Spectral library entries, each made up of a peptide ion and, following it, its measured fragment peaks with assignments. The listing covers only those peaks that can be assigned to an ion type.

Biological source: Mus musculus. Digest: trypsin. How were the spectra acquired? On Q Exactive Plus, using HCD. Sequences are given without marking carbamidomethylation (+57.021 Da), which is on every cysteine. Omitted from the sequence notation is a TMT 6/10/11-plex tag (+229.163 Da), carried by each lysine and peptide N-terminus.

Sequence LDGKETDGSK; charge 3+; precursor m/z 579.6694
(736.4023 45) y5
(640.3645 128) y8^2
(609.3407 137) b7^2
(600.8238 183) b7-NH3^2
(573.6666 41) precursor-H2O^3
(520.3276 218) y3
(501.3015 49) b5^2
(458.2798 166) b2
(376.2744 172) y1
(343.2532 53) b1
(315.2586 53) a1
(230.1694 1000) cleaved tag
Estimated confidence: almost certain, 98%

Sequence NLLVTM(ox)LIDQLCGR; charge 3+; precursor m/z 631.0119
(1030.6108 55) b7
(974.5027 174) y8
(917.5269 185) b6
(899.5154 69) b6-H2O
(861.4196 347) y7
(853.5295 76) b6-CH4SO
(770.4931 219) b5
(752.4824 385) b5-H2O
(748.3363 688) y6
(731.3123 50) y6-NH3
(669.4461 541) b4
(641.4510 60) a4
(633.3102 442) y5
(616.2835 134) y5-NH3
(570.3784 1000) b3
(542.3840 75) a3
(505.2524 161) y4
(457.2947 721) b2
(429.3001 122) a2
(392.1689 237) y3
(375.1420 128) y3-NH3
(357.1747 118) int IDQ
(344.2113 238) b1
(274.1206 49) int LC
(249.0889 148) int TM(ox)
(244.0915 173) int DQ
(232.1392 186) y2
(231.0783 122) int TM(ox)-H2O
(230.1690 97) cleaved tag
(175.1181 150) y1
(158.0917 102) y1-NH3
(133.0424 59) imm C(cam)
Estimated confidence: almost certain, 99%

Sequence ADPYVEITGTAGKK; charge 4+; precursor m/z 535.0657
(904.4572 527) b6
(876.4650 66) a6
(775.4158 300) b5
(747.4209 132) a5
(681.9196 134) y9^2
(676.3478 1000) b4
(672.9139 94) y9-H2O^2
(648.3530 270) a4
(617.3984 209) y8^2
(608.3935 75) y8-H2O^2
(560.8563 985) y7^2
(551.8512 226) y7-H2O^2
(513.2852 424) b3
(510.3327 898) y6^2
(501.3266 132) y6-H2O^2
(481.8218 244) y5^2
(431.2980 283) y4^2
(416.2330 898) b2
(395.7798 384) y3^2
(376.2743 308) y1
(301.2062 131) b1
(230.1694 825) cleaved tag
(229.1174 152) int VE
(215.1384 210) int IT
(201.1227 75) int VE-CO
(197.1279 96) int IT-H2O
(187.1433 65) int IT-CO
(159.0760 58) int TG
(136.0753 815) imm Y
(102.0551 281) imm E
Estimated confidence: almost certain, 99%

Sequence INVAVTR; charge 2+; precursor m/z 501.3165
(726.4653 67) b5
(659.3802 66) y6
(627.4003 163) b4
(556.3638 99) b3
(528.3688 24) a3
(492.3105 33) precursor-H2O^2
(457.2947 103) b2
(343.2524 57) b1
(315.2585 74) a1
(285.1548 30) int NVA
(259.1387 71) y2-NH3
(230.1693 1000) cleaved tag
(175.1183 278) y1
(158.0918 108) y1-NH3
(112.0869 38) imm R-NH3
Estimated confidence: almost certain, 98%

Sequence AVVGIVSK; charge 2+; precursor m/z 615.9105
(930.6120 44) y7
(831.5446 70) y6
(768.5154 51) b6
(732.4781 133) y5
(669.4476 96) b5
(657.4479 345) y4-H2O
(562.3769 92) y3
(556.3640 121) b4
(528.3682 39) a4
(499.3441 90) b3
(463.3061 142) y2
(400.2744 209) b2
(376.2744 251) y1
(372.2797 65) a2
(301.2062 241) b1
(273.2114 102) a1
(230.1694 1000) cleaved tag
Estimated confidence: almost certain, 99%